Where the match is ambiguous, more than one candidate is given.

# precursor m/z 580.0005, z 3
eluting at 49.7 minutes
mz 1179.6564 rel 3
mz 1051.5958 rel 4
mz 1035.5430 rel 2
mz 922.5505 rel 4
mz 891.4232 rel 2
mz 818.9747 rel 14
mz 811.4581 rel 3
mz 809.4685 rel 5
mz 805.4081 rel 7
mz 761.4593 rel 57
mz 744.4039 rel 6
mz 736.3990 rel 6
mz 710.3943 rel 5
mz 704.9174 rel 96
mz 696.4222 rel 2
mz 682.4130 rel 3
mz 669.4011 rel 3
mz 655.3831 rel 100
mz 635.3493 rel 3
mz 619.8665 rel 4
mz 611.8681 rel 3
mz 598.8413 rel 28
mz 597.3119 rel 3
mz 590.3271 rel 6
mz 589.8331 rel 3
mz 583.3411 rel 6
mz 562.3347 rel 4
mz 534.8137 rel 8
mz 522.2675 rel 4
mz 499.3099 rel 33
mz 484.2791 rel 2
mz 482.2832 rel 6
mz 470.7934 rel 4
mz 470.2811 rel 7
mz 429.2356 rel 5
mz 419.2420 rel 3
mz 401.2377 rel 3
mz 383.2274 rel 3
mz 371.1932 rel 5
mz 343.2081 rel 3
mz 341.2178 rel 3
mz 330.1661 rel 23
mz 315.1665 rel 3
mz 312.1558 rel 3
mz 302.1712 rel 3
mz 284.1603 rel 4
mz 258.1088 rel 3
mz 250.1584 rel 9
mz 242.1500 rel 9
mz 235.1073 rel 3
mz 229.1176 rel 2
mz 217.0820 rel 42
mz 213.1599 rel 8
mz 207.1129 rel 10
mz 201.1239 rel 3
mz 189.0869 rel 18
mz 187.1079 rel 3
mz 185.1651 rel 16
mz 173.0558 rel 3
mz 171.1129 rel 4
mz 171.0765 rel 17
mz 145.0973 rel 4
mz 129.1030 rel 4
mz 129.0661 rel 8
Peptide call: TDIVIQEIVIDRRPA (confidence 99%)
PTMs: none
Calculated monoisotopic mass: 1736.9785 Da
Mass error: +0.7 ppm
Explained intensity: 81%
Bond coverage: 9 of 14
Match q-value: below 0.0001
Source protein: Peptidyl-prolyl cis-trans isomerase (fkpA, Q0RB00)
Peaks accounted for:
mz 1179.6564 rel 3 ion y10-NH3
mz 1051.5958 rel 4 ion y9-NH3
mz 1035.5430 rel 2 ion unassigned
mz 922.5505 rel 4 ion y8-NH3
mz 891.4232 rel 2 ion unassigned
mz 818.9747 rel 14 ion y14^2
mz 811.4581 rel 3 ion unassigned
mz 809.4685 rel 5 ion y7-NH3
mz 805.4081 rel 7 ion unassigned
mz 761.4593 rel 57 ion y13^2
mz 744.4039 rel 6 ion unassigned
mz 736.3990 rel 6 ion unassigned
mz 710.3943 rel 5 ion y6-NH3
mz 704.9174 rel 96 ion y12^2
mz 696.4222 rel 2 ion unassigned
mz 682.4130 rel 3 ion unassigned
mz 669.4011 rel 3 ion unassigned
mz 655.3831 rel 100 ion y11^2
mz 635.3493 rel 3 ion unassigned
mz 619.8665 rel 4 ion unassigned
mz 611.8681 rel 3 ion unassigned
mz 598.8413 rel 28 ion y10^2
mz 597.3119 rel 3 ion y5-NH3
mz 590.3271 rel 6 ion y10-NH3^2
mz 589.8331 rel 3 ion y10-H2O^2
mz 583.3411 rel 6 ion unassigned
mz 562.3347 rel 4 ion unassigned
mz 534.8137 rel 8 ion y9^2
mz 522.2675 rel 4 ion unassigned
mz 499.3099 rel 33 ion y4
mz 484.2791 rel 2 ion internal IQEI
mz 482.2832 rel 6 ion y4-NH3
mz 470.7934 rel 4 ion unassigned
mz 470.2811 rel 7 ion y12^3
mz 429.2356 rel 5 ion b4
mz 419.2420 rel 3 ion unassigned
mz 401.2377 rel 3 ion a4
mz 383.2274 rel 3 ion unassigned
mz 371.1932 rel 5 ion internal IQE
mz 343.2081 rel 3 ion y3
mz 341.2178 rel 3 ion internal VIQ
mz 330.1661 rel 23 ion b3
mz 315.1665 rel 3 ion unassigned
mz 312.1558 rel 3 ion b3-H2O
mz 302.1712 rel 3 ion a3
mz 284.1603 rel 4 ion unassigned
mz 258.1088 rel 3 ion internal QE
mz 250.1584 rel 9 ion y4^2
mz 242.1500 rel 9 ion internal IQ
mz 235.1073 rel 3 ion unassigned
mz 229.1176 rel 2 ion internal DI
mz 217.0820 rel 42 ion b2
mz 213.1599 rel 8 ion internal IV
mz 207.1129 rel 10 ion unassigned
mz 201.1239 rel 3 ion internal DI-CO
mz 189.0869 rel 18 ion a2
mz 187.1079 rel 3 ion y2
mz 185.1651 rel 16 ion internal IV-CO
mz 173.0558 rel 3 ion unassigned
mz 171.1129 rel 4 ion unassigned
mz 171.0765 rel 17 ion unassigned
mz 145.0973 rel 4 ion unassigned
mz 129.1030 rel 4 ion unassigned
mz 129.0661 rel 8 ion unassigned

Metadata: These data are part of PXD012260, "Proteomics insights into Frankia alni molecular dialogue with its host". In terms of species, the sample is from Frankia alni ACN14a. The sample: strain: ACN14a. Enzyme used for proteolysis: trypsin. Spectra from Q Exactive.